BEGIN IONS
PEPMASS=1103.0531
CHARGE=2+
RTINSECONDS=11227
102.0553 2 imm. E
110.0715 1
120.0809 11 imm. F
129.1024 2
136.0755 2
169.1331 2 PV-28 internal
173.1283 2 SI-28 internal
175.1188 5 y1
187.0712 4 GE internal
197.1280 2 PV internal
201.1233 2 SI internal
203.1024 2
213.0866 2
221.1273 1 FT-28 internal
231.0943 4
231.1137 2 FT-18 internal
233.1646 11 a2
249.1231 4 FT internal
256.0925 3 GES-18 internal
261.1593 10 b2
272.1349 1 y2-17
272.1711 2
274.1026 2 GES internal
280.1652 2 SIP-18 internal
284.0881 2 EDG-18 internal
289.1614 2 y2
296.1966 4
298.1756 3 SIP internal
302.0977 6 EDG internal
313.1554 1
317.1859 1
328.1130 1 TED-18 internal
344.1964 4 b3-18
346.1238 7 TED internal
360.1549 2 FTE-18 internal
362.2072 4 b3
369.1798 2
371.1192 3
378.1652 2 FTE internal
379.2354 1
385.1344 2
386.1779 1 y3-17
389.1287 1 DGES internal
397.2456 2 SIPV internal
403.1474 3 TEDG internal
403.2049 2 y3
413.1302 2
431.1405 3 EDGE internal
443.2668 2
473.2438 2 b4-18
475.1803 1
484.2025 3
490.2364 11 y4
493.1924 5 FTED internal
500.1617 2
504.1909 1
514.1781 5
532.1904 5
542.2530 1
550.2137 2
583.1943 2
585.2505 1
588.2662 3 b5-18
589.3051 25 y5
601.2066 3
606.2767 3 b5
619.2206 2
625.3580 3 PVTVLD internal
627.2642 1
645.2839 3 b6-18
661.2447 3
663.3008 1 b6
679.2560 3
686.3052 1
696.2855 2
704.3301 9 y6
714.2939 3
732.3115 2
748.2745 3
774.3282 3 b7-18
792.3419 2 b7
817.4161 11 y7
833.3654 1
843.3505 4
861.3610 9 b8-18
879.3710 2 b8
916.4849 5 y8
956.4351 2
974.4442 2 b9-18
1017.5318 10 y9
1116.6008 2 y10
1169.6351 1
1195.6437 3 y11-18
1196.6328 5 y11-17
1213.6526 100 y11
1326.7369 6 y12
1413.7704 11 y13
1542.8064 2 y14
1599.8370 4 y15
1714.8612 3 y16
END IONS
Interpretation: IFTEDGESIPVTVLDVSNNR 0.99
PTMs: none | Calculated mass: 2204.0961 Da | Cleavages seen: 18 of 19

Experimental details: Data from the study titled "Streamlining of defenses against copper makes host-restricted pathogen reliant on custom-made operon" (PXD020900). Organism: Bordetella bronchiseptica. The sample: material: cells; medium: Stainer-Scholte medium. Digest: trypsin. The mass spectrometer used for acquisition was Q Exactive.